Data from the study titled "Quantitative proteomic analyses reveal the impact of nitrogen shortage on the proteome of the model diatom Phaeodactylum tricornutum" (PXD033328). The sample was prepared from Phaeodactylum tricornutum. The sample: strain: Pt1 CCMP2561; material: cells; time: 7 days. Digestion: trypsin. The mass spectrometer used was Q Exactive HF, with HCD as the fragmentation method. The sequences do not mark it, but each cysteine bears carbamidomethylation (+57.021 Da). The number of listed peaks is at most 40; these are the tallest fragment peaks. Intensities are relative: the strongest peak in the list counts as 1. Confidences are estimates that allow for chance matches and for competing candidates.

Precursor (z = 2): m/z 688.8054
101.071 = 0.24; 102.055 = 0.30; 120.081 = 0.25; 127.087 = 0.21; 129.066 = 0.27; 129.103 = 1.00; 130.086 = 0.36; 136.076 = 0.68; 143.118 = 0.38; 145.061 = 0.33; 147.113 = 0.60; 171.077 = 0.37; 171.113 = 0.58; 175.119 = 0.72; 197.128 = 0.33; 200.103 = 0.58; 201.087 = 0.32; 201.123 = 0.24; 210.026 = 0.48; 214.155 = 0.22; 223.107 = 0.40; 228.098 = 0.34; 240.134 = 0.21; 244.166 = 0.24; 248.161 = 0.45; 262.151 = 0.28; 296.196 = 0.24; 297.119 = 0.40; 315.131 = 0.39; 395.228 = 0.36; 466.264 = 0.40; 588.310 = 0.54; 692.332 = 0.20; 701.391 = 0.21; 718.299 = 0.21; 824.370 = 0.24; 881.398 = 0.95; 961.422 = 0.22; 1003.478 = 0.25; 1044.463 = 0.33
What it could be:
#1 SGTSYGDQDAFTK (99%)
Chemical formula: C58H85N15O24
Calculated mass: 1375.5892 Da
Precursor error: +5.1 ppm
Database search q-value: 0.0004
Source protein: glucose-6-phosphate dehydrogenase (NADP(+)) (PTTT1_LOCUS6540, A0A8J9SF51)
Neutral mass: 1375.596 Da
Residues the ladder does not order: S1-G2, T3-S4, D7-D9
Annotation: 147.113 (y1); 248.161 (y2); 395.228 (y3); 466.264 (y4); 824.370 (y7); 881.398 (y8); 1044.463 (y9); 145.061 (b2); 129.103 (y1-H2O); 130.086 (y1-NH3); 228.098 (b3-H2O); 315.131 (b4-H2O); 101.071 (imm Q); 120.081 (imm F); 136.076 (imm Y)